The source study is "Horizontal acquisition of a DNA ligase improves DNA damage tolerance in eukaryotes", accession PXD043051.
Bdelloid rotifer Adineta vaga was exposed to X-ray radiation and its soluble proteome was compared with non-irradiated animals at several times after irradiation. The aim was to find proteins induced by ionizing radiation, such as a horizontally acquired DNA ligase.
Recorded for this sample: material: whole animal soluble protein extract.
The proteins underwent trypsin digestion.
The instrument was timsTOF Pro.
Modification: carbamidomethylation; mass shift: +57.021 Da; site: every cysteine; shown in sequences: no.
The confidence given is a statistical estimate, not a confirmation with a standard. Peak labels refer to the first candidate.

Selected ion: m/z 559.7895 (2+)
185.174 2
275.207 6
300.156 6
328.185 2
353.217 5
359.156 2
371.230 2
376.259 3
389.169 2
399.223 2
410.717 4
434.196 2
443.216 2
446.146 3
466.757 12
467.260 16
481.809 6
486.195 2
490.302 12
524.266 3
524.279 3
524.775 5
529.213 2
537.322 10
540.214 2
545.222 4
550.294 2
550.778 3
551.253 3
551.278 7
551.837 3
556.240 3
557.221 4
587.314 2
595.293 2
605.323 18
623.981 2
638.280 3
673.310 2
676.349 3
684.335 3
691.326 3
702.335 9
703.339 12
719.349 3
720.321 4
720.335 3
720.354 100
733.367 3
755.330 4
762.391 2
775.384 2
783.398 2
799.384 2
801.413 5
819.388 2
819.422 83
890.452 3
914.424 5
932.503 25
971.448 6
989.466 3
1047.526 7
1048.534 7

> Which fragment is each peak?
- 720.35: y6
- 819.42: y7
- 932.50: y8
- 605.32: y5
- 703.34: y6-NH3
- 466.76: y8(2+)
- 490.30: y4
- 702.34: y6-H2O
- 551.28: precursor-NH3(2+)
- 1048.53: y9 13C
- 1047.53: y9
- 300.16: b3
- 275.21: y2
- 801.41: y7-H2O
- 524.27: y9(2+)
- 376.26: y3
- 550.78: precursor-H2O(2+)
- 371.23: a4
- 399.22: b4
- 443.22: internal DLVD
- 587.31: y5-H2O
- 328.19: internal DLV

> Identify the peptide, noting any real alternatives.
ADLVDDNTKK [0.99]